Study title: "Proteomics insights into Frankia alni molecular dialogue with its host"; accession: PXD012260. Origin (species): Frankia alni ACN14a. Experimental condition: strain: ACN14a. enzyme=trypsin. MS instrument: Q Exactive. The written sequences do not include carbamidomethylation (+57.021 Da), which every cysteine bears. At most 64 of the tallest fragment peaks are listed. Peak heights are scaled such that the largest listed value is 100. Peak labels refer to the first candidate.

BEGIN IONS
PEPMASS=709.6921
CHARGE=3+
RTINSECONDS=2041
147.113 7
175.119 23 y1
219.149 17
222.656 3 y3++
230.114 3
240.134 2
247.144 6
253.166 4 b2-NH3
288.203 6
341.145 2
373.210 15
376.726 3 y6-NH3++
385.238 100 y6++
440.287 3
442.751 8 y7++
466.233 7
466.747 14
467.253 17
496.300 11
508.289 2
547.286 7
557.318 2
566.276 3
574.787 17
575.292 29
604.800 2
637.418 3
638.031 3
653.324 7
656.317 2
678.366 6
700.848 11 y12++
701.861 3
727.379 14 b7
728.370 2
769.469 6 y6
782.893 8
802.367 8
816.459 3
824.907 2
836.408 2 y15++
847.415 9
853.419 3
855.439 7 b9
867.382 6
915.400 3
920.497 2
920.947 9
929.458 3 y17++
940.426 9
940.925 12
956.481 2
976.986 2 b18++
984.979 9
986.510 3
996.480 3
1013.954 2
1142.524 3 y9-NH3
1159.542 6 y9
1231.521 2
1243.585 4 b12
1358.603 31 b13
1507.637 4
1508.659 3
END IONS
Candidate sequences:
- LRDAGVDGAICDDPVEIRR (99%)
PTMs: only the fixed ones
Precursor mass error: +0.3 ppm
Matched intensity: 43%
Neutral mass: 2126.054 Da
Order taken from the database: L1-R2, D3-A4, G5-D7, G8-A9, C11-D12, P14-E16, I17-R18